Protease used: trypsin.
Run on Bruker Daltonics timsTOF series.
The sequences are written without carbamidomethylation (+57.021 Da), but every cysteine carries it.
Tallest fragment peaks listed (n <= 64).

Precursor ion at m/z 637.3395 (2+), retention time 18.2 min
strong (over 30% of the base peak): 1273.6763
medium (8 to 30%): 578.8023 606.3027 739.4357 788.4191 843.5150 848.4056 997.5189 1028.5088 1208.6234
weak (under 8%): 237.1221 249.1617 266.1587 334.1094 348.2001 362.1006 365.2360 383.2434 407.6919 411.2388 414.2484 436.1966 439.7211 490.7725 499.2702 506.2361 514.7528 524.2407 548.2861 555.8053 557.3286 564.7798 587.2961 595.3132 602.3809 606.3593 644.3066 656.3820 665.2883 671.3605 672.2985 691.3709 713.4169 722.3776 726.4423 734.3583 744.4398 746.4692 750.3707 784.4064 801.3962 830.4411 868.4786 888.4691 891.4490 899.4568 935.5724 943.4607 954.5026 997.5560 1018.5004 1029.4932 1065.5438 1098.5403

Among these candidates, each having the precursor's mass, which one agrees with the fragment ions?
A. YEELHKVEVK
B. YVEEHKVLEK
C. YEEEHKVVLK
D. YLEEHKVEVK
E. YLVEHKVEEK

Choice D (YLEEHKVEVK). Tally of matched b and y ions: 7 for A, 1 for B, 1 for C, 10 for D and 3 for E.

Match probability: 99%
Ion assignments: 249.1617 -> a(2), 499.2702 -> y(8)^2, 506.2361 -> b(8)-17^2, 514.7528 -> b(8)^2, 555.8053 -> y(9)^2, 602.3809 -> y(5), 672.2985 -> b(5), 739.4357 -> y(6), 868.4786 -> y(7), 899.4568 -> b(7), 997.5189 -> y(8), 1028.5088 -> b(8), 1273.6763 -> precursor